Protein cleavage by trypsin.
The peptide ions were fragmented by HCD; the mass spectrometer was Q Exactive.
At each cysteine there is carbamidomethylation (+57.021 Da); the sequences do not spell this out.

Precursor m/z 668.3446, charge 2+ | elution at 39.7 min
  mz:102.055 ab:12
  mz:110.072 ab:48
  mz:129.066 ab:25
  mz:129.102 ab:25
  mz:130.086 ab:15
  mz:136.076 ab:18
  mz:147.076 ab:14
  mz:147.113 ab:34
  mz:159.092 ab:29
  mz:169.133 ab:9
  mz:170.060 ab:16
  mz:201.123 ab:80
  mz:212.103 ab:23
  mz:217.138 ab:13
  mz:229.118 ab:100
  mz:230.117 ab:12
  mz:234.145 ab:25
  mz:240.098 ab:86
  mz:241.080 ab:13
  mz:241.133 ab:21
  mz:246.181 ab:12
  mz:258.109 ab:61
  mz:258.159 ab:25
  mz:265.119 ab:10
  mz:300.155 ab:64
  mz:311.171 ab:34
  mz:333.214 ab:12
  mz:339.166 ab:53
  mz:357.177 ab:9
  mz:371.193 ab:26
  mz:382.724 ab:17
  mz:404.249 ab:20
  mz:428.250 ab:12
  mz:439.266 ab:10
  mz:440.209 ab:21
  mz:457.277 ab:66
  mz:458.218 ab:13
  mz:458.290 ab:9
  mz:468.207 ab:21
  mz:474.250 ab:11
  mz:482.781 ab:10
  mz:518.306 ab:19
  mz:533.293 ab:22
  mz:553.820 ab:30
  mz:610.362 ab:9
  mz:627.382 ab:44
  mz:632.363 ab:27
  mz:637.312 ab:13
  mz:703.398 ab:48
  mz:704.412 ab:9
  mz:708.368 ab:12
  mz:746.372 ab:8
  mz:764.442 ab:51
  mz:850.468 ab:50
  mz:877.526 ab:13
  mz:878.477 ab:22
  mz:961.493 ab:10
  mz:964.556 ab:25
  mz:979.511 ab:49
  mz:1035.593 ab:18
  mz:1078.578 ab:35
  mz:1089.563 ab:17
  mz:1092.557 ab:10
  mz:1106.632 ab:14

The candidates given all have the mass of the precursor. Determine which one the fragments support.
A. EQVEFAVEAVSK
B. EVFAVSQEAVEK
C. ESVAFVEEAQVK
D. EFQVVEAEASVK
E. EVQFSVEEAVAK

Answer: A (EQVEFAVEAVSK).

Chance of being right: 99%
Peak identities:
mz,ion
102.06,a1
129.10,y1-H2O
130.09,y1-NH3
147.11,y1
234.15,y2
240.10,b2-H2O
241.08,b2-NH3
258.11,b2
300.16,internal-AVE
333.21,y3
339.17,b3-H2O
357.18,b3
371.19,internal-AVEA
404.25,y4
468.21,b4-H2O
533.29,y5
632.36,y6
703.40,y7
850.47,y8
961.49,y9-H2O
979.51,y9
1078.58,y10